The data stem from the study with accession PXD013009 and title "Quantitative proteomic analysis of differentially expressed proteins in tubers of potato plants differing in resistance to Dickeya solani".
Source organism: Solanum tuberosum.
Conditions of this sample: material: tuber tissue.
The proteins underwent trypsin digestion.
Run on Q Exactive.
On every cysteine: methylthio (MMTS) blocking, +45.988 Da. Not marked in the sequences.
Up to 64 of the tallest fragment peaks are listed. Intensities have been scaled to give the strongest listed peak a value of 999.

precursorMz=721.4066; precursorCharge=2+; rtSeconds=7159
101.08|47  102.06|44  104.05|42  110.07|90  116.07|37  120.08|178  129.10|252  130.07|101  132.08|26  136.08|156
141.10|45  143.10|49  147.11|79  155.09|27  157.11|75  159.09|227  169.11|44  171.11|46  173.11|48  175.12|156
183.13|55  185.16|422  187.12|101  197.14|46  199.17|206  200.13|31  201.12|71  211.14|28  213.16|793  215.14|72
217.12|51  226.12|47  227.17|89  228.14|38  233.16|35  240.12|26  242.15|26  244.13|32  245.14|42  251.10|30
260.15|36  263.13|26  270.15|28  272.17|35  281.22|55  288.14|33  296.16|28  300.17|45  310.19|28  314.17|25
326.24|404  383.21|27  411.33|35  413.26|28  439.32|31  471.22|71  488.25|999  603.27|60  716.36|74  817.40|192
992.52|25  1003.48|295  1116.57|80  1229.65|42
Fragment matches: 175.12 [y1 +R], 488.25 [y4 +PSE], 603.27 [y5 +D], 716.36 [y6 +L], 817.40 [y7 +T], 1003.48 [y8 +W], 1116.57 [y9 +I], 1229.65 [y10 +L], 213.16 [b2 +LV], 326.24 [b3 +L], 471.22 [y4-NH3], 300.17 [internal-IW], 413.26 [internal-LIW], 159.09 [imm(W)]
Candidate: LVLIWTLDPSER
Estimated probability: 0.99
Runners-up: none
Modified residues: none
Molecular formula: C67H108N16O19
Calculated monoisotopic mass: 1440.7977 Da
Mass error: +0.7 ppm
Matched intensity: 52%